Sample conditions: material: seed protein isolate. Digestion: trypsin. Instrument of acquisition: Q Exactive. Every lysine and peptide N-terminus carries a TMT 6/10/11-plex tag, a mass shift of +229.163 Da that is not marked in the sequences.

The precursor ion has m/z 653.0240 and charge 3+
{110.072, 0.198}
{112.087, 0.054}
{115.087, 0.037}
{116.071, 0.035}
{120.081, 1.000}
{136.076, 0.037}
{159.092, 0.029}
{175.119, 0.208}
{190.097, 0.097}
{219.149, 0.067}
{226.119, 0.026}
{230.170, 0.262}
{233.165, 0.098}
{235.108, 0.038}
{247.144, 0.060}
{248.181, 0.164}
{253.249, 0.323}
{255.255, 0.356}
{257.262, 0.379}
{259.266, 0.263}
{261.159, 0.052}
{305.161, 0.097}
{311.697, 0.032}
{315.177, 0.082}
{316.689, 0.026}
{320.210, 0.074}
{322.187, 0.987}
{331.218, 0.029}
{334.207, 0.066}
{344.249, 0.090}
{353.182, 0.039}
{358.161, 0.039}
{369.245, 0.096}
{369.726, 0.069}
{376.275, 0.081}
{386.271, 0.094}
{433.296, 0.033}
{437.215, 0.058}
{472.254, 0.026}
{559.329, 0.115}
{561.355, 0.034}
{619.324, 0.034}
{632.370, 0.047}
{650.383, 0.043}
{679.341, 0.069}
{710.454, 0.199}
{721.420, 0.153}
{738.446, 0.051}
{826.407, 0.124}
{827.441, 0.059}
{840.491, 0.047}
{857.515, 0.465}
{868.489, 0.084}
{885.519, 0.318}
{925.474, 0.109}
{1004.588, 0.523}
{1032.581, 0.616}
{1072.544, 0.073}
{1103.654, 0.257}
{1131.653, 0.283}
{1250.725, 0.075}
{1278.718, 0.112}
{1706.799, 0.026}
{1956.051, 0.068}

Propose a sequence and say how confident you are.
RPPSAFFVFLEDFR
P(correct): 0.99

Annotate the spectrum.
| m/z | ion |
|---|---|
| 175.12 | y(1) |
| 322.19 | y(2) |
| 437.22 | y(3) |
| 679.34 | y(5) |
| 826.41 | y(6) |
| 925.47 | y(7) |
| 1072.54 | y(8) |
| 386.27 | b(1) |
| 334.21 | b(4)(2+) |
| 738.45 | b(5) |
| 369.73 | b(5)(2+) |
| 885.52 | b(6) |
| 1032.58 | b(7) |
| 1131.65 | b(8) |
| 1278.72 | b(9) |
| 305.16 | y(2)-17 |
| 650.38 | b(4)-17 |
| 721.42 | b(5)-17 |
| 868.49 | b(6)-17 |
| 710.45 | a(5) |
| 857.52 | a(6) |
| 1004.59 | a(7) |
| 1103.65 | a(8) |
| 1250.73 | a(9) |
| 219.15 | FV-28 internal |
| 233.17 | FL-28 internal |
| 247.14 | FV internal |
| 261.16 | FL internal |
| 353.18 | PPSA internal |
| 358.16 | LED internal |
| 112.09 | imm R-17 |
| 120.08 | imm F |
| 230.17 | cleaved tag |

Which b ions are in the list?
b1, b4, b5, b6, b7, b8 and b9.

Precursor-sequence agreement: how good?
The theoretical value, m/z 653.0226, yields a relative error of +2.1 ppm.